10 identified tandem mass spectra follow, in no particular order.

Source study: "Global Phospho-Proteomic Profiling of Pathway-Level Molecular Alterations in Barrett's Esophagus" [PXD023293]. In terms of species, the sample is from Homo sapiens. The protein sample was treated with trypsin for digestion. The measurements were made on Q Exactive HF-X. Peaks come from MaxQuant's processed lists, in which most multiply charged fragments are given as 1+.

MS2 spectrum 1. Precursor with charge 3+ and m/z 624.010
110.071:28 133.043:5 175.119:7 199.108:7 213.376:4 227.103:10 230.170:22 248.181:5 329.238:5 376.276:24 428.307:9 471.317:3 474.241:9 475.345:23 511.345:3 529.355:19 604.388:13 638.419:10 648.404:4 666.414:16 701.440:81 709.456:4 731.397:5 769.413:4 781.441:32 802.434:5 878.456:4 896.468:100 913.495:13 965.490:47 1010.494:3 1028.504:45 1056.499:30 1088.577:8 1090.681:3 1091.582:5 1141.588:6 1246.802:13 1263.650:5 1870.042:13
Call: [TMT6plex]-VVTHDDC[Carbamidomethyl]IPEVK[TMT6plex], very high
PTMs: a TMT 6/10/11-plex tag on the N-terminus, carbamidomethylation on C7 and a TMT 6/10/11-plex tag on K12; Molecular formula: C76[13C]8H138N18[15N]2O25S
Interpreted peaks:
376.276 → y1
475.345 → y2
604.388 → y3
701.440 → y4
329.238 → b1
428.307 → b2
529.355 → b3
666.414 → b4
781.441 → b5
896.468 → b6
1056.499 → b7
511.345 → b3-H2O
648.404 → b4-H2O
878.456 → b6-H2O
638.419 → a4
1028.504 → a7
199.108 → int(PE-CO)
227.103 → int(PE)
110.071 → imm(H)
133.043 → imm(C(cam))
230.170 → intact tag

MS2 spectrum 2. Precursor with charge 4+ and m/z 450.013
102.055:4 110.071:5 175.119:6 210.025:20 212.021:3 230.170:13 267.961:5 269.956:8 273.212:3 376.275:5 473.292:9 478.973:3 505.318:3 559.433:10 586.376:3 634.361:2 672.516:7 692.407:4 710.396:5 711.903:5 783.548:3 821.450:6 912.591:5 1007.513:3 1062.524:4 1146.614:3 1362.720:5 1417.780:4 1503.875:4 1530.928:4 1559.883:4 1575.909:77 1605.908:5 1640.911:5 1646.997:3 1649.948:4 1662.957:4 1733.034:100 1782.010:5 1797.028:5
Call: [TMT6plex]-K[TMT6plex]LM[Oxidation]EEC[Carbamidomethyl]K[TMT6plex]R, high
PTMs: a TMT 6/10/11-plex tag on the N-terminus, a TMT 6/10/11-plex tag on K1, oxidation on M3, carbamidomethylation on C6 and a TMT 6/10/11-plex tag on K7; Molecular formula: C68[13C]12H140N17[15N]3O21S2
Interpreted peaks:
175.119 → y1
692.407 → y3
821.450 → y4
1146.614 → y7-CH4SO
783.548 → b3-CH4SO
912.591 → b4-CH4SO
1605.908 → b7-NH3
559.433 → a1
672.516 → a2
1797.028 → parent
102.055 → imm(E)
230.170 → intact tag

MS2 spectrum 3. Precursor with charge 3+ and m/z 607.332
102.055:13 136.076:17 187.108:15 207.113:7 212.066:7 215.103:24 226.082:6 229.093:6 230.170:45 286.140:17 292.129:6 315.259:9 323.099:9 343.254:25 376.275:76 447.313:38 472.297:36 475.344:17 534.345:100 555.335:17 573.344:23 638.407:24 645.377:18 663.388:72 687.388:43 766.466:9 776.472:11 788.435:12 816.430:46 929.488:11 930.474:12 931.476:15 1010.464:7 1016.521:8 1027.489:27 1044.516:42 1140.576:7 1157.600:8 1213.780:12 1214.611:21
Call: [TMT6plex]-IETNENNLESAK[TMT6plex], very high
PTMs: a TMT 6/10/11-plex tag on the N-terminus and a TMT 6/10/11-plex tag on K12; Molecular formula: C71[13C]8H132N18[15N]2O28
Interpreted peaks:
376.275 → y1
447.313 → y2
534.345 → y3
663.388 → y4
776.472 → y5
343.254 → b1
472.297 → b2
573.344 → b3
687.388 → b4
816.430 → b5
930.474 → b6
1044.516 → b7
1157.600 → b8
645.377 → y4-H2O
555.335 → b3-H2O
1027.489 → b7-NH3
1140.576 → b8-NH3
315.259 → a1
788.435 → a5
1016.521 → a7
229.093 → int(NN)
102.055 → imm(E)
230.170 → intact tag

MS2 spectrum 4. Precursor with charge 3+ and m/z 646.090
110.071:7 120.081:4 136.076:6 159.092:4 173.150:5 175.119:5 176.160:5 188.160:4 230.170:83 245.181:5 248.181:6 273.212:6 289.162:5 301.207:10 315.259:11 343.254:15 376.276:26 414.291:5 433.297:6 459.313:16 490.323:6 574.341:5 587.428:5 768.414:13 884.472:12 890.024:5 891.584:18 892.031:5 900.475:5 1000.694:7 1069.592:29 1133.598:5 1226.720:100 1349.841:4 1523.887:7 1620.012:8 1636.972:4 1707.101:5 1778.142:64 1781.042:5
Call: [TMT6plex]-K[TMT6plex]AFMGPLK[TMT6plex]K[TMT6plex], high
PTMs: a TMT 6/10/11-plex tag on the N-terminus, a TMT 6/10/11-plex tag on K1, a TMT 6/10/11-plex tag on K8 and a TMT 6/10/11-plex tag on K9; Molecular formula: C80[13C]16H162N16[15N]4O18S
Interpreted peaks:
376.276 → y1
1000.694 → y5
1349.841 → y8
587.428 → b1
120.081 → imm(F)
230.170 → intact tag

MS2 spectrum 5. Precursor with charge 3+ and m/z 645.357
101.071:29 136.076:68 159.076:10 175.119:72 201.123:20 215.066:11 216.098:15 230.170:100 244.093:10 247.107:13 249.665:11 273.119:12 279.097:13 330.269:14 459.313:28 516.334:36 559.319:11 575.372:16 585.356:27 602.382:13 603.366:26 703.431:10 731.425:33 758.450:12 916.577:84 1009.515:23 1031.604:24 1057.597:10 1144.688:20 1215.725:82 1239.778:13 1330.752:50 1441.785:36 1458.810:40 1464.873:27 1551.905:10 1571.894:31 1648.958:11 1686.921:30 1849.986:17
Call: [Acetyl]-GDAPSPEEK[TMT6plex]LHLITR, high
PTMs: acetylation on the N-terminus and a TMT 6/10/11-plex tag on K9; Molecular formula: C82[13C]4H141N22[15N]O27
Interpreted peaks:
175.119 → y1
1464.873 → y10
1551.905 → y11
1648.958 → y12
215.066 → b2
230.170 → intact tag

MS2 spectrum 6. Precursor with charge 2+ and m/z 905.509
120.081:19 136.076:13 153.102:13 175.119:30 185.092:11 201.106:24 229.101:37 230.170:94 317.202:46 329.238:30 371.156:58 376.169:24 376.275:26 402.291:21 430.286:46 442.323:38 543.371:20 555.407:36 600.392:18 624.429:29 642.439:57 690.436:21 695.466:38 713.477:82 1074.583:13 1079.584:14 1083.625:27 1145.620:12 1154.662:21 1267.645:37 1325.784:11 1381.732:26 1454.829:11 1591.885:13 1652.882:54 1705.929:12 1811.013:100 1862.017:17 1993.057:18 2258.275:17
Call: [TMT6plex]-SIIGMGTGAGAYILTR, very high
PTMs: a TMT 6/10/11-plex tag on the N-terminus; Molecular formula: C77[13C]4H137N20[15N]O23S
Interpreted peaks:
175.119 → y1
1079.584 → y11
1267.645 → y13
317.202 → b1
430.286 → b2
543.371 → b3
600.392 → b4
1074.583 → b10
1145.620 → b11
402.291 → a2
136.076 → imm(Y)
230.170 → intact tag

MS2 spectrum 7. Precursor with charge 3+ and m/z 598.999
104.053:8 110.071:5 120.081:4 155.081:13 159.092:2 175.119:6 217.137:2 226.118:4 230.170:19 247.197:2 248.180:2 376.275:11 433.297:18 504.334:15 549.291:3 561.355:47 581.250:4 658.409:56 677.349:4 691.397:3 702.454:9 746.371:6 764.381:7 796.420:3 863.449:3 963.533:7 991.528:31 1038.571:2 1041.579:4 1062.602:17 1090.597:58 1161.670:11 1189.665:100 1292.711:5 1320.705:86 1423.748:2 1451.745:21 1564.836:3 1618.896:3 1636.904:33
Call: [TMT6plex]-TSMQSVLQEWK[TMT6plex], high
PTMs: a TMT 6/10/11-plex tag on the N-terminus and a TMT 6/10/11-plex tag on K11; Molecular formula: C74[13C]8H133N17[15N]2O23S
Interpreted peaks:
376.275 → y1
691.397 → y3
549.291 → b3
677.349 → b4
764.381 → b5
863.449 → b6
746.371 → b5-H2O
104.053 → imm(M)
159.092 → imm(W)
230.170 → intact tag

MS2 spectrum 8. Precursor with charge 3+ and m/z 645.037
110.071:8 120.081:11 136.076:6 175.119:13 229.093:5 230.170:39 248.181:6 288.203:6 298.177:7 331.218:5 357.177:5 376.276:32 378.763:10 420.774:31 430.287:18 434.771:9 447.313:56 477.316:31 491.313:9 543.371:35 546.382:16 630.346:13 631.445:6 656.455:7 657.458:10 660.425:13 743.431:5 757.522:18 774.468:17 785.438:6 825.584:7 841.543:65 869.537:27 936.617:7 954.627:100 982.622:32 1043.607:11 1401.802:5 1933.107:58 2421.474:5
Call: [TMT6plex]-VWDLFPEADK[TMT6plex]VR, high
PTMs: a TMT 6/10/11-plex tag on the N-terminus and a TMT 6/10/11-plex tag on K10; Molecular formula: C85[13C]8H143N19[15N]2O23
Interpreted peaks:
175.119 → y1
631.445 → y3
1043.607 → y7
630.346 → b3
743.431 → b4
1933.107 → parent
120.081 → imm(F)
230.170 → intact tag

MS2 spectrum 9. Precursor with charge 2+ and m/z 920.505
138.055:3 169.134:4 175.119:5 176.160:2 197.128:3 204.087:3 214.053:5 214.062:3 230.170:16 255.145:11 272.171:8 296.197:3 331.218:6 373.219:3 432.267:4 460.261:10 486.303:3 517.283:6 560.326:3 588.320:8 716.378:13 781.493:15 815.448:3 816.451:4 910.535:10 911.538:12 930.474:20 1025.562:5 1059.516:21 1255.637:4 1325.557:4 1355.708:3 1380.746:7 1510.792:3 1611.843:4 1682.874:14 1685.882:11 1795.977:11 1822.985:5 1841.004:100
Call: [TMT6plex]-TEGAQVDEPVVITPR, very high
PTMs: a TMT 6/10/11-plex tag on the N-terminus; Molecular formula: C77[13C]4H135N20[15N]O27
Interpreted peaks:
175.119 → y1
272.171 → y2
373.219 → y3
486.303 → y4
781.493 → y7
910.535 → y8
1025.562 → y9
1380.746 → y13
331.218 → b1
460.261 → b2
517.283 → b3
588.320 → b4
716.378 → b5
815.448 → b6
930.474 → b7
1059.516 → b8
1255.637 → b10
255.145 → y2-NH3
432.267 → a2
560.326 → a4
169.134 → int(PV-CO)
197.128 → int(PV)
296.197 → int(PVV)
230.170 → intact tag
816.451 → b6 iso1
911.538 → y8 iso1

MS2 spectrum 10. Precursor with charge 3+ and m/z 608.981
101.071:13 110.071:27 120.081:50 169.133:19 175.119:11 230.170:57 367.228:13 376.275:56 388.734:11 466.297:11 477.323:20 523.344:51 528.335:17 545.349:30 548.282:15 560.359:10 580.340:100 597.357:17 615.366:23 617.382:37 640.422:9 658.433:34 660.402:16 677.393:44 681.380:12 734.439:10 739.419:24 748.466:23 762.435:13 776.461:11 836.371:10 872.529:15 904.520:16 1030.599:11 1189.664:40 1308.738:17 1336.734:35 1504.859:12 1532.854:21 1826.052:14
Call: [TMT6plex]-GLQSFVQC[Carbamidomethyl]QPFER, very high
PTMs: a TMT 6/10/11-plex tag on the N-terminus and carbamidomethylation on C8; Molecular formula: C78[13C]4H126N21[15N]O23S
Interpreted peaks:
175.119 → y1
548.282 → y4
836.371 → y6
528.335 → b3
615.366 → b4
762.435 → b5
597.357 → b4-H2O
734.439 → a5
101.071 → imm(Q)
120.081 → imm(F)
230.170 → intact tag